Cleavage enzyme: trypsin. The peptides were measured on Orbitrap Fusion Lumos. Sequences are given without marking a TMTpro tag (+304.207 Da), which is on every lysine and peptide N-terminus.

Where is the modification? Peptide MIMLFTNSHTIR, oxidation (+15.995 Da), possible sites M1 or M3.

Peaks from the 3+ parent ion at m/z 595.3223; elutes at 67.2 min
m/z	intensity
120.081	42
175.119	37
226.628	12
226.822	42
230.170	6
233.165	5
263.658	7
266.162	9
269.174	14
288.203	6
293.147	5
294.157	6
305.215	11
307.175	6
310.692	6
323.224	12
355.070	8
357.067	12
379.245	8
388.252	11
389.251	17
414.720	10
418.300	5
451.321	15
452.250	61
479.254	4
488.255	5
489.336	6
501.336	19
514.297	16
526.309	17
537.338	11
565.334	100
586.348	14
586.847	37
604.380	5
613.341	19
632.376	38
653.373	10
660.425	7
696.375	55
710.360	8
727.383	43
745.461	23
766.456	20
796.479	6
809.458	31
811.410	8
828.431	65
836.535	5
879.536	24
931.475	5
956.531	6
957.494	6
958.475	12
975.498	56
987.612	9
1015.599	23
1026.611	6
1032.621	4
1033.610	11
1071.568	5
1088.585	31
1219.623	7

The fragment evidence, b1 at 452.250, b2 at 565.334 and y10 at 1219.623, agrees with M1 but not with M3. So it is M1: M[+15.9949]IMLFTNSHTIR.

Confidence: 0.99
Labelled peaks: 120.081: imm. F | 175.119: y1 | 263.658: y4 2+ | 288.203: y2 | 305.215: cleaved tag | 307.175: y5 2+ | 389.251: y3 | 414.720: y7 2+ | 452.250: b1 | 488.255: y8 2+ | 501.336: b2-CH4SO | 526.309: y4 | 537.338: a2 | 565.334: b2 | 613.341: y5 | 632.376: b3-CH4SO | 696.375: b3 | 710.360: y6-NH3 | 727.383: y6 | 745.461: b4-CH4SO | 809.458: b4 | 811.410: y7-NH3 | 828.431: y7 | 956.531: b5 | 957.494: y8-H2O | 958.475: y8-NH3 | 975.498: y8 | 1088.585: y9 | 1219.623: y10